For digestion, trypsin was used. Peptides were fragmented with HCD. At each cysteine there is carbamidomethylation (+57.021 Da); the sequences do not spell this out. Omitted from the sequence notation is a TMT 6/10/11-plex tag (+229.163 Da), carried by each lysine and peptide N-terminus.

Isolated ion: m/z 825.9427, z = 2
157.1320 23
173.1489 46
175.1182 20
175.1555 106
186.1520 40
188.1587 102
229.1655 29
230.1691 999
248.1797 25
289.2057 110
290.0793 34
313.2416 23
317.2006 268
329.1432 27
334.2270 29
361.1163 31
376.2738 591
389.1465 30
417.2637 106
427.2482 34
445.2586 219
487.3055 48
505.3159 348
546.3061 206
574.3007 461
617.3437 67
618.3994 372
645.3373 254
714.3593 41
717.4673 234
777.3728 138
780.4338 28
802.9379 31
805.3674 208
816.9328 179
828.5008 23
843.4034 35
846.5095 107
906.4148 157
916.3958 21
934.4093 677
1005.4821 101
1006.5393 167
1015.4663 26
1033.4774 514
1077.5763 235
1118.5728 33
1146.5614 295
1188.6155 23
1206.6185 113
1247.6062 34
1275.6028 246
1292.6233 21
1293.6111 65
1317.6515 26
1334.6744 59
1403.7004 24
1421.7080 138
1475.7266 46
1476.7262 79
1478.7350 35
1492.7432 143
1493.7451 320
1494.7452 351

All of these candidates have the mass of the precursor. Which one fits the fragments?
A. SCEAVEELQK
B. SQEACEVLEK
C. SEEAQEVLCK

Best fit: B

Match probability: 99%
Identified fragments:
376.2738  y1
505.3159  y2
618.3994  y3
717.4673  y4
846.5095  y5
1006.5393  y6
1077.5763  y7
1206.6185  y8
1334.6744  y9
317.2006  b1
445.2586  b2
574.3007  b3
645.3373  b4
805.3674  b5
934.4093  b6
1033.4774  b7
1146.5614  b8
1275.6028  b9
487.3055  y2-H2O
828.5008  y5-H2O
1188.6155  y8-H2O
1317.6515  y9-NH3
427.2482  b2-H2O
916.3958  b6-H2O
1015.4663  b7-H2O
289.2057  a1
417.2637  a2
546.3061  a3
617.3437  a4
777.3728  a5
906.4148  a6
1005.4821  a7
1118.5728  a8
1247.6062  a9
816.9328  prec-H2O^2+
290.0793  CE internal
329.1432  QEA internal
361.1163  EAC internal
389.1465  CEV internal
230.1691  tag ion